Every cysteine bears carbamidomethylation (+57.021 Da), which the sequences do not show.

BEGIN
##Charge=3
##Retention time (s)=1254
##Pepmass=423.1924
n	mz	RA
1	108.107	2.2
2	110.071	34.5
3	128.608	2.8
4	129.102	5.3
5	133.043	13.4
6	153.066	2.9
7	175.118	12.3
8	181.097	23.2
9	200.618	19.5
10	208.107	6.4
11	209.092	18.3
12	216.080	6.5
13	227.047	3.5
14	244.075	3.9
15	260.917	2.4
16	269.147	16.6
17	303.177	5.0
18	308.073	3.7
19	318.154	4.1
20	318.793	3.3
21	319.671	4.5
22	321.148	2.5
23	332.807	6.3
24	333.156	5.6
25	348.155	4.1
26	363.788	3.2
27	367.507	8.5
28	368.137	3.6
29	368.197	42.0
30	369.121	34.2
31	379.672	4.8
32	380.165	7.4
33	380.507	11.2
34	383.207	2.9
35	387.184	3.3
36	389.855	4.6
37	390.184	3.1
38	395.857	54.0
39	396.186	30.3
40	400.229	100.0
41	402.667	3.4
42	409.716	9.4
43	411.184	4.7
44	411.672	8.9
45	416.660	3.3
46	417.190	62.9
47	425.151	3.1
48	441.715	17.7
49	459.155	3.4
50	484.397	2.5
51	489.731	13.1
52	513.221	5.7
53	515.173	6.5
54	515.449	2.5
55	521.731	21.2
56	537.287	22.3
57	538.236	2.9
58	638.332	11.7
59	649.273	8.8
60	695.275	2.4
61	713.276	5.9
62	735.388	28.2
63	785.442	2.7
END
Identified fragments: 175.118 (y1); 303.177 (y2); 400.229 (y3); 200.618 (y3^2); 537.287 (y4); 269.147 (y4^2); 638.332 (y5); 319.671 (y5^2); 735.388 (y6); 368.197 (y6^2); 441.715 (y7^2); 521.731 (y8^2); 348.155 (y8^3); 380.507 (y9^3); 383.207 (y3-NH3); 409.716 (y7-CH4SO^2); 489.731 (y8-CH4SO^2); 513.221 (y8-NH3^2); 208.107 (b2-H2O); 209.092 (b2-NH3); 368.137 (b3-H2O); 369.121 (b3-NH3); 515.173 (b4-H2O); 713.276 (b6-H2O); 417.190 (prec-H2O^3); 308.073 (internal-CM[Oxidation]); 110.071 (immonium H); 133.043 (immonium C(cam))
Best candidate: QPCM[Oxidation]PTHPQR (99%)
Mass error: -3.5 ppm
Share of listed intensity explained: 69%
Bond coverage: 9 of 9
Observed mass: 1266.555 Da

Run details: The sample material stems from Homo sapiens. The sample was digested using trypsin. The spectra were recorded with HCD fragmentation.